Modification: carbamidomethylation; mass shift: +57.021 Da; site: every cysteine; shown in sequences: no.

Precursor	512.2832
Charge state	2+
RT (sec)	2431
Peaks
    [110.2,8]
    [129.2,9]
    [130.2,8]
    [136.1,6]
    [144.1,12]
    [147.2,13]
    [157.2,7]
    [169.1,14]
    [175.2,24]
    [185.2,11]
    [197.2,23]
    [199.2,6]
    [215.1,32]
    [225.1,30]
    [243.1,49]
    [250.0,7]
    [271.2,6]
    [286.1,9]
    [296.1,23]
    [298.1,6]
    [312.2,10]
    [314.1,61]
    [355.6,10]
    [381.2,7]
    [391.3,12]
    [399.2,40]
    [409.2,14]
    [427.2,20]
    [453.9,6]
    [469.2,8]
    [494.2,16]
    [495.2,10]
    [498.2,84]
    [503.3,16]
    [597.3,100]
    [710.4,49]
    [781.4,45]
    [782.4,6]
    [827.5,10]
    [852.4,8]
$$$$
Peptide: (ac)-EAALVVSHR - medium
Neutral mass: 1022.552 Da
Peak labels:
* 175.2 = y1
* 312.2 = y2
* 399.2 = y3
* 498.2 = y4
* 597.3 = y5
* 710.4 = y6
* 781.4 = y7
* 391.3 = y7++
* 852.4 = y8
* 243.1 = b2
* 314.1 = b3
* 427.2 = b4
* 157.2 = y1-H2O
* 381.2 = y3-H2O
* 225.1 = b2-H2O
* 296.1 = b3-H2O
* 409.2 = b4-H2O
* 144.1 = a1
* 215.1 = a2
* 286.1 = a3
* 503.3 = precursor-H2O++
* 110.2 = imm(H)
* 782.4 = y7 isotope

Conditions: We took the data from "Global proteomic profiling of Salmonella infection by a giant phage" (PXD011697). The sample material stems from Salmonella phage SPN3US. Sample conditions: material: cells; medium: M9CA medium with glucose. Protease for the digest: trypsin. The mass spectrometer used for acquisition was Orbitrap Fusion Lumos. Fragment masses are of low resolution, good to about 0.5 m/z.